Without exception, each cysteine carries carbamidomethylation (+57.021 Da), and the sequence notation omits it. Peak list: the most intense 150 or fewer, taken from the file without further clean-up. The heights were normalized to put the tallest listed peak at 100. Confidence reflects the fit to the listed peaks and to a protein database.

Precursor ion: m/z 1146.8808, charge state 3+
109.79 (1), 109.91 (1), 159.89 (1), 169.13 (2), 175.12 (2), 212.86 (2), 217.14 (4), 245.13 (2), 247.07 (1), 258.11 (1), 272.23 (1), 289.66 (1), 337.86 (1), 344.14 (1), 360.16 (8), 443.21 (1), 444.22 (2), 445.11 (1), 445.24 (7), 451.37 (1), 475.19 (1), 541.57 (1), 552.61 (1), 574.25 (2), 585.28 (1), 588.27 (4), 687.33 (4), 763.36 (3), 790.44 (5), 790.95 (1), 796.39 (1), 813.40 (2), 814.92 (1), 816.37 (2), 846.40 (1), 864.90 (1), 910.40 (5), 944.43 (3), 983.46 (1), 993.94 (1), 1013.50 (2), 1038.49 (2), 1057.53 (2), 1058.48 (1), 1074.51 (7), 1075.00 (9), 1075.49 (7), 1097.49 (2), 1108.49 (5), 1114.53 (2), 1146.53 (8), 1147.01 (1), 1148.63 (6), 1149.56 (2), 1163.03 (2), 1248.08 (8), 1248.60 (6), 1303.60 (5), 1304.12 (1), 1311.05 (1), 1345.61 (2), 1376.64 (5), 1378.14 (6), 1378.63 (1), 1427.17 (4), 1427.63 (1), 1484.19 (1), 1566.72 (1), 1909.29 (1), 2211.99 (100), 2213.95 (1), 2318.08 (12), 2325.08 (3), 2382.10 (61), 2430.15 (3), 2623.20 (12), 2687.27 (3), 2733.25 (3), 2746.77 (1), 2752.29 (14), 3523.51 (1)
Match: no reliable match
Neutral mass: 3437.621 Da

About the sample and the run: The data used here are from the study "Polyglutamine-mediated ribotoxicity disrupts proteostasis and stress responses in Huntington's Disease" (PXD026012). The study covers Homo sapiens and Mus musculus. Recorded for this sample: method: HCD, Orbitrap MS/MS peak list (MaxQuant). Proteolysis: trypsin. Processing: isotope clusters collapsed and converted to charge 1; other peaks left as measured.